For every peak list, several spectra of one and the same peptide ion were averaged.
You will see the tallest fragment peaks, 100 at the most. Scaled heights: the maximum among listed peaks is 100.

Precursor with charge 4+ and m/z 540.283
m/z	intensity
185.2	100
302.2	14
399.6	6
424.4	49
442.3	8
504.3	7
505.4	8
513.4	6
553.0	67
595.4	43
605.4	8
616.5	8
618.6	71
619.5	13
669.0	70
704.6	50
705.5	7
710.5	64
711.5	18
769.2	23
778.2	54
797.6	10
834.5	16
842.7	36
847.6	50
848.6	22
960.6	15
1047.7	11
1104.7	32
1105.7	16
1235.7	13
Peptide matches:
* LVVYEFATMGSLHDILHGR, 0.99
Modified residues: none; Formula: C98H152N26O27S; Monoisotopic mass: 2157.1041 Da
Fragment assignments: 595.4 y5; 710.5 y6 +D; 847.6 y7 +H; 424.4 y7++; 960.6 y8 +L; 1047.7 y9 +S; 1104.7 y10 +G; 553.0 y10++; 1235.7 y11 +M; 618.6 y11++; 669.0 y12++ +T; 704.6 y13++ +A; 778.2 y14++ +F; 842.7 y15++ +E; 616.5 y16+++ +Y; 769.2 y14-H2O++; 185.2 y3++ or a2; 711.5 y6 isotope; 848.6 y7 isotope; 1105.7 y10 isotope

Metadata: Source species: Zea mays. MS/MS fragmentation: HCD. Low-resolution MS/MS; allow 0.5 m/z on fragment masses.